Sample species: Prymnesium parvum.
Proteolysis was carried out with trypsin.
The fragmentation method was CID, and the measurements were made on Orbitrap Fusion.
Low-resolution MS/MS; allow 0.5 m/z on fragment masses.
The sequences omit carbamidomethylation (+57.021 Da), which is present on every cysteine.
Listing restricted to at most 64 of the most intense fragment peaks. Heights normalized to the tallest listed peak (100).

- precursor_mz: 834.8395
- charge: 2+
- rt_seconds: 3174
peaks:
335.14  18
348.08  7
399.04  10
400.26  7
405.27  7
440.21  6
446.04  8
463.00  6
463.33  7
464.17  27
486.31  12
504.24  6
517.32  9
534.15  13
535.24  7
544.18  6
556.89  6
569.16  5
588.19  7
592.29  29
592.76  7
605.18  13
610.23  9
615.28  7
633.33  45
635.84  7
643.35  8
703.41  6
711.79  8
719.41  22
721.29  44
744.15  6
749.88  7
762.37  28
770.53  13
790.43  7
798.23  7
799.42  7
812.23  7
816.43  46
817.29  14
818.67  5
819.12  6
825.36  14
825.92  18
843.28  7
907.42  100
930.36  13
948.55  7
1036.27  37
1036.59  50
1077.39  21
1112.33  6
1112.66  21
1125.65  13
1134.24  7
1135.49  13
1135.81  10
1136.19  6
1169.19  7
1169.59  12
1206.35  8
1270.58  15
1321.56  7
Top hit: FAEDAVEGEEGAECR (very strong)
Modified residues: only the fixed ones; Monoisotopic mass: 1667.6733 Da; Precursor mass error: -5.3 ppm; Intensity explained: 50%; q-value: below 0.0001; Protein match: Acylphosphatase (AB1Y20_013662, A0AB34IJL9); Location: 97-111; Neutral mass: 1667.664 Da; Order not shown by the fragments: F1-E3, G8-E9, C14-R15
Ion assignments:
y8	907.42
y9	1036.59
b6	633.33
y6	721.29
y5	592.29
b7	762.37
y3	464.17
b10	1077.39
prec-H2O++	825.92
y2	335.14
b5	534.15
b9-H2O	930.36
y10	1135.49
y4-H2O	517.32
y4	535.24
y12	1321.56
b4	463.33
b3	348.08
b6-H2O	615.28